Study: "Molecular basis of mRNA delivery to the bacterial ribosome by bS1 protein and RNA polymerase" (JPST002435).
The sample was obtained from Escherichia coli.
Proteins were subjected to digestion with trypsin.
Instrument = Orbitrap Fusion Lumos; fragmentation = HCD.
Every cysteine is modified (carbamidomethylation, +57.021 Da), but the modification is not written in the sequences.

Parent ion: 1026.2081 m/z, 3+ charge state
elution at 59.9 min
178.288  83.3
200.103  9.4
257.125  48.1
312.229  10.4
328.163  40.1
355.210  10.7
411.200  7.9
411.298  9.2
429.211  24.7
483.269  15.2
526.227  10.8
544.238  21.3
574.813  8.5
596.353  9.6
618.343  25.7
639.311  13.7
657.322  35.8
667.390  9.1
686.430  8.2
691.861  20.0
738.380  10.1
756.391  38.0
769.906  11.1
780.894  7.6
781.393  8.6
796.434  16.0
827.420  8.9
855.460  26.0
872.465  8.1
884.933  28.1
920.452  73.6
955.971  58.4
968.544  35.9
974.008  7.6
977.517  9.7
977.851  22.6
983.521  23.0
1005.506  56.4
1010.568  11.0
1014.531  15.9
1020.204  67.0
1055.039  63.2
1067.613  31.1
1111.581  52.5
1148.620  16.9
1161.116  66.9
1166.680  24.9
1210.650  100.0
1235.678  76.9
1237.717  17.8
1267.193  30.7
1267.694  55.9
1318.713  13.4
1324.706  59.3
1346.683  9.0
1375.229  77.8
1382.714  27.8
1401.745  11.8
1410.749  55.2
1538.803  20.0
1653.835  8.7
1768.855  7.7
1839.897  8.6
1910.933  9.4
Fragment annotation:
355.210	y3 +HAK
483.269	y4 +Q
596.353	y5 +I
667.390	y6 +A
796.434	y7 +E
1010.568	y9 +TI
1235.678	y11 +PQ
618.343	y11^2+
1382.714	y12 +M[Oxidation]
691.861	y12^2+
769.906	y14^2+ +GV
1653.835	y15 +D
827.420	y15^2+
1768.855	y16 +D
884.933	y16^2+
1839.897	y17 +A
920.452	y17^2+
1910.933	y18 +A
955.971	y18^2+
1005.506	y19^2+ +V
1055.039	y20^2+ +V
1111.581	y21^2+ +L
1161.116	y22^2+ +V
1210.650	y23^2+ +V
1267.193	y24^2+ +I
1324.706	y25^2+ +D
1375.229	y26^2+ +T
1410.749	y27^2+ +A
983.521	y28^3+ +Q
257.125	b3 +GAQ
328.163	b4 +A
429.211	b5 +T
544.238	b6 +D
657.322	b7 +I
756.391	b8 +V
855.460	b9 +V
968.544	b10 +L
1067.613	b11 +V
1166.680	b12 +V
1237.717	b13 +A
1538.803	b16 +ADD
1318.713	y12-CH4SO
1401.745	y27-H2O^2+
411.200	b5-H2O
526.227	b6-H2O
639.311	b7-H2O
738.380	b8-H2O
1020.204	p-H2O^3+
200.103	AQ internal
312.229	IVV internal
411.298	VVLV internal
1267.694	y24^2+ isotope
Interpretation: GAQATDIVVLVVAADDGVM[Oxidation]PQTIEAIQHAK (confidence 0.99)
Formula: C133H222N36O45S
Monoisotopic mass: 3075.5911 Da
Precursor mass error: +3.7 ppm
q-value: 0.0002
Protein's organism: Escherichia coli
Neutral mass: 3075.602 Da
Order taken from the database: G1-A2, G17-V18, P20-Q21, T22-I23, H28-K30